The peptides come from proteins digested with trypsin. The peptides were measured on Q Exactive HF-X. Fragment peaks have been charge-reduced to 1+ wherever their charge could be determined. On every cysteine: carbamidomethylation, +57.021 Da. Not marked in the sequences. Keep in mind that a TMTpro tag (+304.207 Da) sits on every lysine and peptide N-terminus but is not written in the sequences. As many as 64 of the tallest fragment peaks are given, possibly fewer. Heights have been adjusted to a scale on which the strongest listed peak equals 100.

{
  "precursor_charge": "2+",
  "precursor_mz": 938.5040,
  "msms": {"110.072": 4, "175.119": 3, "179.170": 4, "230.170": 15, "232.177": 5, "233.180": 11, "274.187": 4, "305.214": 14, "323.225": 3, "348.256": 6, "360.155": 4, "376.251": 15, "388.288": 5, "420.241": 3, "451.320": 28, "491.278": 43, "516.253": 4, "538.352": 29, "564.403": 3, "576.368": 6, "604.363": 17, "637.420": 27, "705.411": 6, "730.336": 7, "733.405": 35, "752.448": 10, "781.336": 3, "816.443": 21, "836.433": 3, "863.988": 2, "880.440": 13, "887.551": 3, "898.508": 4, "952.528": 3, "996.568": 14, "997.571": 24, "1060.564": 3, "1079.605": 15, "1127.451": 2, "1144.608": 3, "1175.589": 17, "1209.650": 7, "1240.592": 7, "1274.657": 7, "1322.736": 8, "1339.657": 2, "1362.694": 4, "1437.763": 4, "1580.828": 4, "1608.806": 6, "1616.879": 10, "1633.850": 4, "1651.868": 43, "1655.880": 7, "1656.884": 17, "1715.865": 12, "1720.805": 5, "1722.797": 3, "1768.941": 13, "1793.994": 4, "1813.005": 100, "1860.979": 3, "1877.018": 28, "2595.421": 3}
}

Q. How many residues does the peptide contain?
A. The peptide has 11 residues.

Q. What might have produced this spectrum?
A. ADIEM[Oxidation]PFDVSK
Reliability: confident, 99%
Close rivals: none close

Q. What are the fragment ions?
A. 491.278 is b2 | 733.405 is b4 | 538.352 is y2 | 451.320 is y1 | 637.420 is y3 | 816.443 is b5-CH4SO | 1175.589 is b8-CH4SO | 604.363 is b3 | 1079.605 is y7-CH4SO | 376.251 is b1 | 305.214 is tag ion | 996.568 is y6 | 880.440 is b5 | 752.448 is y4 | 1274.657 is b9-CH4SO | 576.368 is a3 | 348.256 is a1 | 705.411 is a4 | 360.155 is int. PFD | 1060.564 is b7-CH4SO

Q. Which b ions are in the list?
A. b1, b2, b3, b4 and b5.

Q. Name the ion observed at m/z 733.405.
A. m/z: 733.405 | Ion: b4 | Description: the first 4 residues (ADIE), charge 1+